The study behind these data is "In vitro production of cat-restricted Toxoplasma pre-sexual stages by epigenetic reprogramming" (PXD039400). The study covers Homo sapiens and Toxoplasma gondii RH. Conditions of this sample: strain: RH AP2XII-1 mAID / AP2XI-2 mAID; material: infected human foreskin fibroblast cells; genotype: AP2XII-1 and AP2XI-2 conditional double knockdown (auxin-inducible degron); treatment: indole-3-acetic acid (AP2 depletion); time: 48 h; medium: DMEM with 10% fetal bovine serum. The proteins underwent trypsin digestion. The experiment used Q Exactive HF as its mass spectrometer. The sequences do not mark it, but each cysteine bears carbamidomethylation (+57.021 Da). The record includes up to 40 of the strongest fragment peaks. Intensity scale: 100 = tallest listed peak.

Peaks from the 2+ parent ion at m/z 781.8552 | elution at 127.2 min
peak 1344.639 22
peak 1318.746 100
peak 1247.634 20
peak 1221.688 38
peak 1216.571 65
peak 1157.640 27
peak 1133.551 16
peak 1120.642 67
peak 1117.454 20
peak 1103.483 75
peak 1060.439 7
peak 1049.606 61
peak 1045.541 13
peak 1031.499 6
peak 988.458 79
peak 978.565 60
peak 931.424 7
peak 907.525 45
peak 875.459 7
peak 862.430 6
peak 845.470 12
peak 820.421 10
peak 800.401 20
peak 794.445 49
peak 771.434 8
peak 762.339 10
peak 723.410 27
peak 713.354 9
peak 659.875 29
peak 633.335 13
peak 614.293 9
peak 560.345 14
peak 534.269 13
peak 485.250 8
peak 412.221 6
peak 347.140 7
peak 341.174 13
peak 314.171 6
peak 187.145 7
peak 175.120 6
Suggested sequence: M(ox)AQLDGMSVEFYR
How sure: secure
Modified residues: oxidation on M1; Calculated mass: 1561.6905 Da; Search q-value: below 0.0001; Species: Toxoplasma gondii
Labelled peaks: 175.120 is y1 | 347.140 is b3 | 485.250 is y3 | 614.293 is y4 | 713.354 is y5 | 800.401 is y6 | 931.424 is y7 | 988.458 is y8 | 1060.439 is b10-H2O | 1103.483 is y9 | 1216.571 is y10 | 1344.639 is y11